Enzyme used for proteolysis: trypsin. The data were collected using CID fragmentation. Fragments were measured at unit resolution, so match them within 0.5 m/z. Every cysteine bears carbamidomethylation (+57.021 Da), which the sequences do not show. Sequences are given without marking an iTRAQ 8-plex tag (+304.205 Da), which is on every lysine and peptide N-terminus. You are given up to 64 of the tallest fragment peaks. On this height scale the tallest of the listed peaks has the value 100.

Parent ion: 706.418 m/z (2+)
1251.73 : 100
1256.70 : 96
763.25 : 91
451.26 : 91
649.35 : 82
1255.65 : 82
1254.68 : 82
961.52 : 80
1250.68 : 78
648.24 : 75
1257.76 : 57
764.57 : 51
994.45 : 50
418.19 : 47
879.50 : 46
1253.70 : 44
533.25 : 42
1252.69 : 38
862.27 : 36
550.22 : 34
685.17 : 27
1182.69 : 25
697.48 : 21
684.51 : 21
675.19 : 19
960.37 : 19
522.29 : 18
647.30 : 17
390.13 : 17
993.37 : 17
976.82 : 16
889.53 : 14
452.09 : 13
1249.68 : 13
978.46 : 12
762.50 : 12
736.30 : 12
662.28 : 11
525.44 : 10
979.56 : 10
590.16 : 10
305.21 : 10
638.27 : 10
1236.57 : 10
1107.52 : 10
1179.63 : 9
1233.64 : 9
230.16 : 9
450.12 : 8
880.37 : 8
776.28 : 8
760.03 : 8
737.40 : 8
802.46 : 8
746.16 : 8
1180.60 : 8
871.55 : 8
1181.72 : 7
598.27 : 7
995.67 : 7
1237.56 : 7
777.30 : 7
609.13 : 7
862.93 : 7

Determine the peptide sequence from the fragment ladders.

The neutral mass is 1410.821 Da for the 2+ precursor at m/z 706.418.

The y series goes from the C-terminus, and its starting value is water plus a proton (19.018):
y1 451.26: +432.24 = K(+304.21)
y2 550.22: +98.96 = V
y3 649.35: +99.13 = V
y4 764.57: +115.22 = D
y5 879.50: +114.93 = D
y6 994.45: +114.95 = D
Interval from the last y ion to the full peptide (MH+): 417.38 = L/I with the terminal +304.21

We read the b series from the N-terminus, starting from a proton (1.007):
b1 418.19: +417.18 = L/I with the terminal +304.21
b2 533.25: +115.06 = D
b3 648.24: +114.99 = D
b4 763.25: +115.01 = D
b5 862.27: +99.02 = V
b6 961.52: +99.25 = V
The whole peptide (MH+ - H2O) lies 432.30 above the last b ion, matching K(+304.21)

Sequence matched: LDDDVVK (theoretical mass 1410.818 Da). The mass differences alone cannot distinguish L from I.

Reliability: 0.99
Annotation: 763.25 (b4); 451.26 (y1); 649.35 (y3); 961.52 (b6); 648.24 (b3); 764.57 (y4); 994.45 (y6); 418.19 (b1); 879.50 (y5); 533.25 (b2); 862.27 (b5); 550.22 (y2); 697.48 (precursor-H2O++); 390.13 (a1); 452.09 (y1 isotope); 880.37 (y5 isotope)